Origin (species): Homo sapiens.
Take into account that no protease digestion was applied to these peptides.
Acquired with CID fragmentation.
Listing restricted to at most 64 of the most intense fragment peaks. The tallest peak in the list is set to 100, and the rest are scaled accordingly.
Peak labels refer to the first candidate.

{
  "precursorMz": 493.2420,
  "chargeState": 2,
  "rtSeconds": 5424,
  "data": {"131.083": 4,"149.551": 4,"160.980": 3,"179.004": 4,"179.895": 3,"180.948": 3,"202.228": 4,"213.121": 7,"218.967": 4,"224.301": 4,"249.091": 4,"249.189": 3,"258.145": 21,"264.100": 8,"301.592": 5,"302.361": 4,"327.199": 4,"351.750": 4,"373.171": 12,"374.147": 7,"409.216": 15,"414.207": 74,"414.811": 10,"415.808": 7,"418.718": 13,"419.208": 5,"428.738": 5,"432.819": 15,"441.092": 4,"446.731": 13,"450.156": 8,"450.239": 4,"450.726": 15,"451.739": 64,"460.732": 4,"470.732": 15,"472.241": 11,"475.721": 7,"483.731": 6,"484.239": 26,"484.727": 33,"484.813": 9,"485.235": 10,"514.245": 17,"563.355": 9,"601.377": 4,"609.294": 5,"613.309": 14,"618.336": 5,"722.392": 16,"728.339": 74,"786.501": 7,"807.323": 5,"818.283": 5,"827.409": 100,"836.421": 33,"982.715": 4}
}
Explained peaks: a2 (131.083); b3 (258.145); y2 (264.100); b4 (373.171); y7^2 (414.207); b8^2 (418.718); b5 (472.241); precursor-H2O^2 (484.239); precursor-NH3^2 (484.727); y4 (514.245); b6 (609.294); y5 (613.309); b7 (722.392); y6 (728.339); y7 (827.409); b8 (836.421)
Interpretation: SAVDVHINM [very strong, 99%]
Cleavages seen: 7 of 8
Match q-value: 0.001
Protein match: Large proline-rich protein BAG6 (BAG6, P46379)